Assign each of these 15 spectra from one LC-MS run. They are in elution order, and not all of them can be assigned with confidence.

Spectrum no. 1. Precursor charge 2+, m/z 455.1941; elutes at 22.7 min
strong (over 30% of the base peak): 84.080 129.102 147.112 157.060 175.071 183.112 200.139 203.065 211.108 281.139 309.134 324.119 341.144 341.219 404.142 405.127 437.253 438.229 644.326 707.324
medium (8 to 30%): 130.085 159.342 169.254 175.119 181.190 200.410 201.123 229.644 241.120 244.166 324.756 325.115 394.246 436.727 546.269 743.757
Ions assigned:
- 129.102: y1-H2O
- 84.080: K-NH3 immonium
- 147.112: y1
- 404.142: b4
- 707.324: y6
- 175.071: a2
- 203.065: b2
- 130.085: y1-NH3
Best hit: SDSNTEEK [55%]; or other [45%]
Neutral mass: 908.374 Da

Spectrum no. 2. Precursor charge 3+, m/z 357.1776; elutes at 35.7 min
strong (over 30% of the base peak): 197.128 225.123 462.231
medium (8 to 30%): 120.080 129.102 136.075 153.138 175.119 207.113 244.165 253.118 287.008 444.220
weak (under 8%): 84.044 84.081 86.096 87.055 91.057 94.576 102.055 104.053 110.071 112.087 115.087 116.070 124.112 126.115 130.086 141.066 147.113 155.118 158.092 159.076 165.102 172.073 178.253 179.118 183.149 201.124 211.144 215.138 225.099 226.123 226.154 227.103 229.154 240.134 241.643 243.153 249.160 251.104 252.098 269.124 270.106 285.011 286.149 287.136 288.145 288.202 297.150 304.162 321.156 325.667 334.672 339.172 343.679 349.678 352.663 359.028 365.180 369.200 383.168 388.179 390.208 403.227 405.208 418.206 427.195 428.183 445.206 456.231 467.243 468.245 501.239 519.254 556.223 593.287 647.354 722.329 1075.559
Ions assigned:
- 175.119: y1
- 136.075: Y immonium
- 207.113: a2
- 456.231: y4
- 297.150: y5 2+
- 158.092: y1-NH3
- 722.329: y6
- 110.071: H immonium
- 593.287: y5
- 86.096: L/I immonium
- 418.206: y7 2+
- 102.055: E immonium
- 352.663: y6-H2O 2+
- 288.145: y5-H2O 2+
- 84.044: E-H2O immonium
- 112.087: R-NH3 immonium
- 369.200: y3
Best hit: AYLEHSGHR [85%]; or other [15%]
Error: +0.8 ppm
Neutral mass: 1068.511 Da
Order not shown by the fragments: A1-Y2, G7-H8

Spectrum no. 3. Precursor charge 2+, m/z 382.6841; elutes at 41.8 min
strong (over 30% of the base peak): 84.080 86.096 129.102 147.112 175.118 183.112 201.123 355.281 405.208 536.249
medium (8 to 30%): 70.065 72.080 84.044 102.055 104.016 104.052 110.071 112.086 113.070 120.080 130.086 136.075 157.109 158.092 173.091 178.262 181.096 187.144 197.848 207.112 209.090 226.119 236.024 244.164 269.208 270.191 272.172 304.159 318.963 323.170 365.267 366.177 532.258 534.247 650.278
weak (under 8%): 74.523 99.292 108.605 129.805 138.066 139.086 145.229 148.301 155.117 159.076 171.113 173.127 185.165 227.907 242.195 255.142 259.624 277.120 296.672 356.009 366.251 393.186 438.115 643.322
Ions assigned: -
Best hit: unidentified
Neutral mass: 763.354 Da

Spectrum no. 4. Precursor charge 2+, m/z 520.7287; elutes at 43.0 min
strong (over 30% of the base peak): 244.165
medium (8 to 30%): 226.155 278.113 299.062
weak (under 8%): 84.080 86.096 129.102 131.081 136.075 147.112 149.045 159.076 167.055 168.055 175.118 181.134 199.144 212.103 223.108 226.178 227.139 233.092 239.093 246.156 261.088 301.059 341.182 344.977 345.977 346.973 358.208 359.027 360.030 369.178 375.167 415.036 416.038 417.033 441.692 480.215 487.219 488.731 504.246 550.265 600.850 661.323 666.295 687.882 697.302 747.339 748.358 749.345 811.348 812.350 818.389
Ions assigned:
- 175.118: y1
- 86.096: L/I immonium
- 550.265: y4
- 159.076: b2
- 811.348: y6
- 697.302: y5
- 212.103: b3-H2O
- 441.692: y7 2+
- 131.081: a2
- 488.731: precursor-CH4SO 2+
Best hit: ASANM[+15.9949]DLM[+15.9949]R [80%]; or other [20%]
Neutral mass: 1039.443 Da

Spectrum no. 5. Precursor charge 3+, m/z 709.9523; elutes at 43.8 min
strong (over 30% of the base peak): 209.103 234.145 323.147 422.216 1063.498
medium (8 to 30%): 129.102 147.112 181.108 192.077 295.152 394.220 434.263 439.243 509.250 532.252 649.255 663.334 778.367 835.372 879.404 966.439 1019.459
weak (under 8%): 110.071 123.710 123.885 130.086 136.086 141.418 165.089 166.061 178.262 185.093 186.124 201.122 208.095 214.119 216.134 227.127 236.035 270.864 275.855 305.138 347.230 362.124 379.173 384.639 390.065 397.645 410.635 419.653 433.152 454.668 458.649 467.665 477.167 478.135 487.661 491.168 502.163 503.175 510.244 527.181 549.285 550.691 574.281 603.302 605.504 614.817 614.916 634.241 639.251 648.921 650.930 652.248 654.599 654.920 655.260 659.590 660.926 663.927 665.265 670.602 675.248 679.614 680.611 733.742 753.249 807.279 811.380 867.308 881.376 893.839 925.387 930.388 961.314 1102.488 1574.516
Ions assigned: -
Best hit: not identified
Neutral mass: 2126.835 Da

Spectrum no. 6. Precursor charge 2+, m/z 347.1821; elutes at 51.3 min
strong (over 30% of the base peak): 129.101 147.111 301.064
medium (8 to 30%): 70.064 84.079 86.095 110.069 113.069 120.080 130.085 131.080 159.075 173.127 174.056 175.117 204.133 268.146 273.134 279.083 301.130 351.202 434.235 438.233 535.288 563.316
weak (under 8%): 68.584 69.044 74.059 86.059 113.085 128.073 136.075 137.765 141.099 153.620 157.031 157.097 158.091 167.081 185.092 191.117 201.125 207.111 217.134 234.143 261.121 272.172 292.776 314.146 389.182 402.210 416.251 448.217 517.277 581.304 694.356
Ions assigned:
- 129.101: y1-H2O
- 147.111: y1
- 438.233: y4
- 268.146: y5 2+
- 131.080: a2
- 84.079: K-NH3 immonium
- 535.288: y5
- 120.080: F immonium
- 204.133: y2
- 351.202: y3
- 130.085: y1-NH3
- 70.064: P immonium
- 159.075: b2
- 389.182: int PSFG
- 74.059: T immonium
- 517.277: y5-H2O
Best hit: GTPSFGK [85%]; or other [15%]
Error: +0.4 ppm
Neutral mass: 692.350 Da
Order not shown by the fragments: G1-T2

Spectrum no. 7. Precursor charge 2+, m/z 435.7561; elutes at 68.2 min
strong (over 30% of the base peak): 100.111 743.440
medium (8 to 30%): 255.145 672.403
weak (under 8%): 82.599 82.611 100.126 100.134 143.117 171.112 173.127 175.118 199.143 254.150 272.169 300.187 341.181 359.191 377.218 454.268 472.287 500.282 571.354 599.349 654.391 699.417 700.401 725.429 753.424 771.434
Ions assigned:
- 255.145: y2-NH3
- 700.401: y6
- 272.169: y2
- 472.287: y4
- 143.117: a2
- 171.112: b2
- 175.118: y1
- 599.349: b6
Best hit: AVVESLPR [55%]; or other [45%]
Neutral mass: 869.498 Da

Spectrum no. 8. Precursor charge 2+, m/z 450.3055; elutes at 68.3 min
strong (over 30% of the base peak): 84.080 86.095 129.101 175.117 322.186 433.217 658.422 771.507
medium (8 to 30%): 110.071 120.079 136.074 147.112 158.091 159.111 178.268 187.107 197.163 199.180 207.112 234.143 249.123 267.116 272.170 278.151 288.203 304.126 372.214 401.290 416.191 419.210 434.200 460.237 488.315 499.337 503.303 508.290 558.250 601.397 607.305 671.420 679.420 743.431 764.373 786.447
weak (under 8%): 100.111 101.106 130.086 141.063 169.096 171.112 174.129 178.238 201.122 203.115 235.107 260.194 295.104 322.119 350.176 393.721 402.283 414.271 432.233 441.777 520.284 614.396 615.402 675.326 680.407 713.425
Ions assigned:
- 658.422: y6
- 175.117: y1
- 771.507: y7
- 86.095: L/I immonium
- 84.080: K-NH3 immonium
- 158.091: y1-NH3
- 488.315: y4
- 288.203: y2
- 601.397: y5
- 101.106: a1
Best hit: KLGLTVIR [95%]
Error: +0.1 ppm
Neutral mass: 898.596 Da
Order not shown by the fragments: T5-V6

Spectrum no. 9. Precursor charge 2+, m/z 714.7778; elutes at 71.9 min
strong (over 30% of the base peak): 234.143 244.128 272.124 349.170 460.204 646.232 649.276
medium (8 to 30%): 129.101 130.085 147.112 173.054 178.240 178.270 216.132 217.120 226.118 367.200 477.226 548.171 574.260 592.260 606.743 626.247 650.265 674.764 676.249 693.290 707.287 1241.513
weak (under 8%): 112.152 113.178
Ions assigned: -
Best hit: no peptide assigned
Neutral mass: 1427.541 Da

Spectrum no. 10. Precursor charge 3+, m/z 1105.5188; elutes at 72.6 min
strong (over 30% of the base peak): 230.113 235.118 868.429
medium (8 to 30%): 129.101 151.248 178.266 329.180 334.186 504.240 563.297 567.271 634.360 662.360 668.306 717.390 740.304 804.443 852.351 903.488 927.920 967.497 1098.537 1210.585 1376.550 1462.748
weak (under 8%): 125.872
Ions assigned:
- 230.113: b2
- 235.118: int PH
- 868.429: y7
- 662.360: b6
- 1210.585: y10
- 563.297: b5
- 967.497: y8
- 668.306: y5
- 334.186: int VPH
- 129.101: y1-H2O
- 329.180: b3
- 567.271: y4
Best hit: TQVPHVYTM[+15.9949]SPTKEEMTQNEVSITC[+71.0371]M[+15.9949]VK [45%]; or TQVPHVYTMSPTKEEM[+15.9949]TQNEVSITC[+71.0371]M[+15.9949]VK [40%]
Neutral mass: 3313.535 Da

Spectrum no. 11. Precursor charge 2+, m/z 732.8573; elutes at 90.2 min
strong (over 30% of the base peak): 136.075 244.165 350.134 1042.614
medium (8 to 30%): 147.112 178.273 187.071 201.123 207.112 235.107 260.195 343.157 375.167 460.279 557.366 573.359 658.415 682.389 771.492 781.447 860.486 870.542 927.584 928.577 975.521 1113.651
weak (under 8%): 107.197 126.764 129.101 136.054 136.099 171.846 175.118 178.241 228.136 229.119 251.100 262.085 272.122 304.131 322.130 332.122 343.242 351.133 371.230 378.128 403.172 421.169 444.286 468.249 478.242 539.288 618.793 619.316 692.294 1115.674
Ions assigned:
- 201.123: a2
- 460.279: y4
- 975.521: y8
- 260.195: y2
- 573.359: y5
- 147.112: y1
- 343.157: b3
- 860.486: y7
- 371.230: y3-H2O
- 129.101: y1-H2O
- 618.793: y10 2+
- 229.119: b2
Best hit: DLNM[+15.9949]DC[+71.0371]IIAEIK [90%]
Neutral mass: 1463.700 Da

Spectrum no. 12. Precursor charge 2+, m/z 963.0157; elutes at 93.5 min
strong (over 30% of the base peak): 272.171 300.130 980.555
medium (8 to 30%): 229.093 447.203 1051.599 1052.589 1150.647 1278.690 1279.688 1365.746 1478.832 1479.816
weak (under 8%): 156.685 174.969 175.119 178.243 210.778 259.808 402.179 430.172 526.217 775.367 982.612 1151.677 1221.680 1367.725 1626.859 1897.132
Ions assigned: -
Best hit: none found
Neutral mass: 1924.017 Da

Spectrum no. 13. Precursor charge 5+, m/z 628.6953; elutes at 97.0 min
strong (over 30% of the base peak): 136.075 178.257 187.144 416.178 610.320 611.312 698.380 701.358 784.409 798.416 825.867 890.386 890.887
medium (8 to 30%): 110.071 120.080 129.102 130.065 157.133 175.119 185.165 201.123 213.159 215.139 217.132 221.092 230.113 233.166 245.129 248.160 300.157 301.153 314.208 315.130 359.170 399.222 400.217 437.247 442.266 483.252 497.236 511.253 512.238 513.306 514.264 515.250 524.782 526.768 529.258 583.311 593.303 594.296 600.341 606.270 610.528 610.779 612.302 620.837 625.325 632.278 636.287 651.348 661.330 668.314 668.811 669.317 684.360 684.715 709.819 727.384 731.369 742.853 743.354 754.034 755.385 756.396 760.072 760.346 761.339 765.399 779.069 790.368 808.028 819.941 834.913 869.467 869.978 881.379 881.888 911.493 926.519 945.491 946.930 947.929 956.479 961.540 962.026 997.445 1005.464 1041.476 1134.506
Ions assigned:
- 890.887: y14 2+ M+1
- 890.386: y14 2+
- 825.867: y13 2+
- 701.358: b6
- 798.416: b7
- 669.317: b17 3+
- 120.080: F immonium
- 881.888: y14-H2O 2+ M+1
- 129.102: y1-H2O
- 946.930: y15 2+
- 945.491: b8
- 1005.464: y8
- 760.346: y12 2+
- 1134.506: y9
- 881.379: y14-H2O 2+
- 636.287: y10 2+
- 248.160: y2
- 997.445: y16 2+
- 709.819: y11 2+
- 514.264: y4
- 497.236: y4-NH3
- 110.071: H immonium
- 661.330: y5
- 790.368: y6
- 359.170: int PFN
Best hit: LKDWSAPFNSTIEMTFHESQEFHETK [99%]
Error: +0.3 ppm
Neutral mass: 3138.440 Da
Order not shown by the fragments: L1-A6, N9-S10, S19-Q20, H23-E24, T25-K26

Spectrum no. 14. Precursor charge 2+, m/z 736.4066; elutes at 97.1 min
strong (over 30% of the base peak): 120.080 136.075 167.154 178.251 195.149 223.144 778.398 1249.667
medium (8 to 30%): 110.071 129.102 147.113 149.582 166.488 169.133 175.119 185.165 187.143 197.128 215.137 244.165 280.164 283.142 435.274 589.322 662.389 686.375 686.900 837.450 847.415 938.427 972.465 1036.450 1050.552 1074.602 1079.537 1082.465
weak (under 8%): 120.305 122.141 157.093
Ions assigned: -
Best hit: no confident match
Neutral mass: 1470.799 Da

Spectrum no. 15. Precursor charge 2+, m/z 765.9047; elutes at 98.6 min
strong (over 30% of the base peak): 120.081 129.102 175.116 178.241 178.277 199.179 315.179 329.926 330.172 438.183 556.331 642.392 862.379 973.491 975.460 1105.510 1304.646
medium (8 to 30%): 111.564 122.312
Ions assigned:
- 862.379: y7
- 1304.646: y11
- 975.460: y8
- 199.179: a2
- 175.116: y1
- 556.331: b5
Best hit: LLSIEILEDDSQR [70%]; or other [30%]
Neutral mass: 1529.795 Da

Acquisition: Sample details: organism: Saccharomyces cerevisiae. Cleavage enzyme: trypsin. Tandem mass spectra were obtained by HCD.